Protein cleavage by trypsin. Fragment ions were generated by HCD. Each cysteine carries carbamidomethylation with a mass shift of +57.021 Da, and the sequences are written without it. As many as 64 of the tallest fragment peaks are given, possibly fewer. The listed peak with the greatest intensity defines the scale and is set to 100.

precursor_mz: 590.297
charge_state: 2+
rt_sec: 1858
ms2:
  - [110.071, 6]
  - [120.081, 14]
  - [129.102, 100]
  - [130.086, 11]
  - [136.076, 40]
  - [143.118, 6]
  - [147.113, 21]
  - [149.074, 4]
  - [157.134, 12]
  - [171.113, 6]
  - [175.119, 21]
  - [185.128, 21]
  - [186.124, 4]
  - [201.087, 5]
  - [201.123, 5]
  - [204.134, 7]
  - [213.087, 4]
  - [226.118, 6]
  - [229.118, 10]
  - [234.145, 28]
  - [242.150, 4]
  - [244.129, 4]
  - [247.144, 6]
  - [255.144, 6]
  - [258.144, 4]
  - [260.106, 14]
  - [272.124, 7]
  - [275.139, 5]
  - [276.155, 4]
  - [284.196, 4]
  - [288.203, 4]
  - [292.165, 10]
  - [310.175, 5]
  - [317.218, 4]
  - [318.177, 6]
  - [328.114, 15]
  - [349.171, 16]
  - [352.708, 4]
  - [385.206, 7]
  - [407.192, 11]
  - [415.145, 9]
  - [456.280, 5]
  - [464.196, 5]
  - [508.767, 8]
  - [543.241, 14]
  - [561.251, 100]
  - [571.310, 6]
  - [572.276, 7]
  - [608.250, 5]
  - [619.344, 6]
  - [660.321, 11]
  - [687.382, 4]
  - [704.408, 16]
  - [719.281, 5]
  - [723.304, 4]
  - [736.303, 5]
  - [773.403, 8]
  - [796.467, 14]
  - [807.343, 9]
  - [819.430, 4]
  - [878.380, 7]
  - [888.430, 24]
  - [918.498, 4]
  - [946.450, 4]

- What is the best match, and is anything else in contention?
    YKDLVPDN[Deamidated]SK | 0.99

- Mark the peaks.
  147.113 y1 | 234.145 y2 | 349.171 y3 | 464.196 y4 | 561.251 y5 | 660.321 y6 | 773.403 y7 | 888.430 y8 | 508.767 y9++ | 292.165 b2 | 407.192 b3 | 619.344 b5 | 310.175 b5++ | 946.450 b8 | 129.102 y1-H2O | 130.086 y1-NH3 | 543.241 y5-H2O | 272.124 y5-H2O++ | 275.139 b2-NH3 | 201.123 internal DL-CO | 213.087 internal PD | 229.118 internal DL | 244.129 internal KD | 328.114 internal PDN[Deamidated] | 415.145 internal PDN[Deamidated]S | 456.280 internal KDLV | 136.076 immonium Y